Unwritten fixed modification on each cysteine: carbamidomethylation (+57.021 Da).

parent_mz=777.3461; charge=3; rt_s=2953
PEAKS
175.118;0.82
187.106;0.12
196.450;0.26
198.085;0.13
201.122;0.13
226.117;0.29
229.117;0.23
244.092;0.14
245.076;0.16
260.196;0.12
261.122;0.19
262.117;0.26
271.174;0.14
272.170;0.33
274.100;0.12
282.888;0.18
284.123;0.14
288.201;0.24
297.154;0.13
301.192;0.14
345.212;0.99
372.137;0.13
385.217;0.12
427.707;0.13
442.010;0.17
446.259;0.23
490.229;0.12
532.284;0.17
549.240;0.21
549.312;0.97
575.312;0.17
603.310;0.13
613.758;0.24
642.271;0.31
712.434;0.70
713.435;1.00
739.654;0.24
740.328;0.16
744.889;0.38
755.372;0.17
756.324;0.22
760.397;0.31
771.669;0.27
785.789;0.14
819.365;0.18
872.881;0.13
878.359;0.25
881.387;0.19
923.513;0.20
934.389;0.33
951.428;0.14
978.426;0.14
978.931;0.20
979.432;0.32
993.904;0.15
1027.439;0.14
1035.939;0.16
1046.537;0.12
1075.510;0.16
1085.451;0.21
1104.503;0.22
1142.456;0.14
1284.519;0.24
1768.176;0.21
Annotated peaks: 261.122 [b2], 345.212 [y3], 446.259 [y4], 549.240 [b9²⁺], 613.758 [b10²⁺], 642.271 [b11²⁺], 739.654 [y19³⁺], 756.324 [b13²⁺], 771.669 [precursor-NH3³⁺], 819.365 [y7], 872.881 [y15-NH3²⁺], 878.359 [b15²⁺], 881.387 [y15²⁺], 934.389 [y8], 978.426 [y17²⁺], 978.931 [y17²⁺ M+1], 979.432 [y17²⁺ M+2], 1104.503 [y10]
Best match: [Acetyl]-AFNGHQREDEGIDEDETPTK
Confidence: 0.99
Modified residues: acetylation on the N-terminus
Chemical formula: C96H144N28O40
Mass error: +3.0 ppm
Matched intensity: 31%
Backbone bonds with an ion: 12 of 19
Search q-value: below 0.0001
From protein: pantothenate kinase (PANK2, A0A671W3C7)
Residues: 2-21
Taxon: Sparus aurata
Order not shown by the fragments: G4-H5, Q6-D9, E14-D15, P18-K20

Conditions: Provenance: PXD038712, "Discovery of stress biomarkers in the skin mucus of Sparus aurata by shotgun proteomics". Sample source (organism): Sparus aurata. Conditions of this sample: material: skin mucus; treatment: hypoxia. The digestion used trypsin. The instrument in this experiment was Q Exactive.